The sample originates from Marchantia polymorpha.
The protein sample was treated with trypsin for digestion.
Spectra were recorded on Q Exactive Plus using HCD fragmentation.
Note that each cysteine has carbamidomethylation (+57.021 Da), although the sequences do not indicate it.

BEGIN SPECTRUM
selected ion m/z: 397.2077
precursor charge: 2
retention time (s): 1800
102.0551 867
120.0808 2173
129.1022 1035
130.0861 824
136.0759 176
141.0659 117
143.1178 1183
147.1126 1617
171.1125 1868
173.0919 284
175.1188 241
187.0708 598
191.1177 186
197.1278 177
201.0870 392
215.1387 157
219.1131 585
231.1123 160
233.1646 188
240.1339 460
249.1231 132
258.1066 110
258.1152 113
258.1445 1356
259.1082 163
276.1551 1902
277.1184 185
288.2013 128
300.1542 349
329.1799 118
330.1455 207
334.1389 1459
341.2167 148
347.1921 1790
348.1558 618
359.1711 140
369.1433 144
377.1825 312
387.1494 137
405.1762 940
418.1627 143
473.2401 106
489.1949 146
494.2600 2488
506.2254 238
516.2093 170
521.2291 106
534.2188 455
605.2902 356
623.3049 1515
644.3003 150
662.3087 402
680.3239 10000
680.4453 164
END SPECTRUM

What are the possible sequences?
LGEFAEK
Certainty: 99%

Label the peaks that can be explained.
ion	m/z
y6	680.32
y4	494.26
imm. F	120.08
y2	276.16
b2	171.11
y3	347.19
y1	147.11
y5	623.30
GEF internal	334.14
y2-H2O	258.14
a2	143.12
y1-H2O	129.10
GEFA internal	405.18
imm. E	102.06
y1-NH3	130.09
EFA internal	348.16
GE internal	187.07
FA internal	219.11
y6-H2O	662.31
AE internal	201.09
y5-H2O	605.29
b3	300.15
AE-CO internal	173.09
EFA-H2O internal	330.15
FA-CO internal	191.12
EF internal	277.12
EF-H2O internal	259.11
EF-CO internal	249.12
y3-H2O	329.18

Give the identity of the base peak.
It is y6 at m/z 680.3239: the last 6 residues (GEFAEK), charge 1+.

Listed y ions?
y1, y2, y3, y4, y5 and y6.

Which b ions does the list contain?
b2 and b3.

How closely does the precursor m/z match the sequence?
Using the theoretical m/z of 397.2082, one obtains an error of -1.2 ppm.